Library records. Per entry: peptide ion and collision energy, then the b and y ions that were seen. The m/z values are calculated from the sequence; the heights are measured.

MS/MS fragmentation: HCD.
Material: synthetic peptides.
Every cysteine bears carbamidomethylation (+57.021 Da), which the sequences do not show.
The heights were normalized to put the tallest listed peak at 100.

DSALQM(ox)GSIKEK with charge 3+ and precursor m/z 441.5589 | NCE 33
147.113:58% <y1>
203.066:73% <b2>
274.103:22% <b3>
276.155:33% <y2>
331.198:6% <y6(2+)>
387.187:6% <b4>
404.250:47% <y3>
404.715:19% <y7(2+)>
468.745:47% <y8(2+)>
517.334:22% <y4>
525.287:62% <y9(2+)>
560.805:39% <y10(2+)>
588.782:3% <b11(2+)>
604.366:14% <y5>
661.388:100% <y6>
808.423:88% <y7>
936.482:19% <y8>

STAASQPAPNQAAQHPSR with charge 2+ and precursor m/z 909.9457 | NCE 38
175.119:8% <y1>
189.087:3% <b2>
260.124:24% <b3>
262.151:2% <y2>
331.161:17% <b4>
359.204:37% <y3>
418.193:3% <b5>
496.263:18% <y4>
553.279:14% <y10(2+)>
588.797:3% <y11(2+)>
624.321:9% <y5>
695.358:15% <y6>
766.395:9% <y7>
894.454:8% <y8>
1008.497:4% <y9>
1105.550:55% <y10>
1176.587:10% <y11>
1273.640:100% <y12>
1488.730:4% <y14>

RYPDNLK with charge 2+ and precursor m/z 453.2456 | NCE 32
147.113:32% <y1>
260.197:10% <y2>
320.172:14% <b2>
374.240:8% <y3>
532.251:72% <b4>
586.320:6% <y5>
646.294:100% <b5>
759.378:22% <b6>

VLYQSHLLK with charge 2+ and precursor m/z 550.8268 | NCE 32
147.113:15% <y1>
213.160:45% <b2>
260.197:9% <y2>
363.219:1% <y6(2+)>
373.281:7% <y3>
376.223:3% <b3>
444.751:33% <y7(2+)>
501.293:21% <y8(2+)>
510.340:9% <y4>
597.372:34% <y5>
725.430:31% <y6>
728.373:3% <b6>
841.457:5% <b7>
888.494:100% <y7>
954.541:3% <b8>
1001.578:15% <y8>

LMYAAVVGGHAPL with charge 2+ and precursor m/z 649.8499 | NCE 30
132.102:5% <y1>
229.155:100% <y2>
245.132:6% <b2>
300.192:14% <y3>
408.195:51% <b3>
437.251:9% <y4>
479.232:23% <b4>
494.272:10% <y5>
500.258:12% <b10(2+)>
535.776:5% <b11(2+)>
550.269:31% <b5>
551.294:43% <y6>
584.303:3% <b12(2+)>
650.362:81% <y7>
748.406:3% <b7>
749.430:44% <y8>
805.428:2% <b8>
820.468:32% <y9>
862.449:3% <b9>
891.505:38% <y10>
999.508:7% <b10>
1070.545:9% <b11>

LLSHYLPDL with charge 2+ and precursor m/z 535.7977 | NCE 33
132.102:43% <y1>
227.175:7% <b2>
247.129:11% <y2>
307.668:1% <b5(2+)>
344.182:69% <y3>
451.266:22% <b4>
457.266:3% <y4>
479.256:10% <y8(2+)>
614.330:100% <b5>
727.414:72% <b6>
824.466:2% <b7>
844.420:4% <y7>
939.493:23% <b8>
957.504:2% <y8>

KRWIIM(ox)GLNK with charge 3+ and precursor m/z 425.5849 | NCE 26
147.113:24% <y1>
236.145:1% <b3(2+)>
261.156:23% <y2>
285.203:3% <b2>
289.652:10% <y5(2+)>
292.687:18% <b4(2+)>
346.194:12% <y6(2+)>
349.229:17% <b5(2+)>
374.240:5% <y3>
422.747:9% <b6(2+)>
431.261:74% <y4>
451.257:13% <b7(2+)>
471.283:6% <b3>
507.799:15% <b8(2+)>
564.821:24% <b9(2+)>
573.826:36% <y9(2+)>
578.297:100% <y5>
584.367:42% <b4>
691.381:27% <y6>
697.451:17% <b5>
804.465:2% <y7>
844.486:2% <b6>
901.508:5% <b7>
1014.592:2% <b8>

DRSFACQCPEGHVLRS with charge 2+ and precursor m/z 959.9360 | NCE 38
262.151:14% <y2>
272.135:22% <b2>
359.167:12% <b3>
474.303:15% <y4>
577.273:19% <b5>
668.384:66% <y6>
723.288:49% <b12(2+)>
737.304:13% <b6>
865.362:17% <b7>
894.479:69% <y8>
902.422:100% <y15(2+)>
907.415:17% <b15(2+)>
1025.393:33% <b8>
1054.510:30% <y9>
1182.568:20% <y10>
1251.488:13% <b10>
1308.510:26% <b11>

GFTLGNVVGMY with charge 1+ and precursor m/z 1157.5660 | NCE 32
182.081:5% <y1>
205.097:13% <b2>
306.145:70% <b3>
313.122:16% <y2>
370.143:9% <y3>
419.229:25% <b4>
469.212:16% <y4>
476.250:21% <b5>
590.293:21% <b6>
689.362:100% <b7>
788.430:27% <b8>
845.452:12% <b9>

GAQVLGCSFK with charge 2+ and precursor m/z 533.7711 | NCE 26
129.066:18% <b2>
147.113:15% <y1>
257.124:67% <b3>
294.181:8% <y2>
356.193:33% <b4>
381.213:12% <y3>
469.277:17% <b5>
469.742:18% <y8(2+)>
505.260:1% <y9(2+)>
526.298:1% <b6>
541.244:10% <y4>
598.265:99% <y5>
711.349:100% <y6>
810.418:76% <y7>
920.429:5% <b9>
938.476:10% <y8>

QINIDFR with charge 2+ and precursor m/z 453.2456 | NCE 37
175.119:17% <y1>
242.150:2% <b2>
322.187:100% <y2>
437.214:18% <y3>
550.298:7% <y4>
664.341:30% <y5>
777.425:4% <y6>

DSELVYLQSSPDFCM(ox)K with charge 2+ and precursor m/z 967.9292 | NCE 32
147.113:3% <y1>
203.066:12% <b2>
294.148:11% <y2>
332.109:100% <b3>
445.193:87% <b4>
454.179:18% <y3>
544.261:39% <b5>
601.247:27% <y4>
707.325:14% <b6>
716.274:4% <y5>
802.378:2% <y13(2+)>
813.327:65% <y6>
820.409:6% <b7>
900.359:29% <y7>
987.391:44% <y8>
1115.450:17% <y9>
1228.534:29% <y10>
1391.597:40% <y11>
1490.665:8% <y12>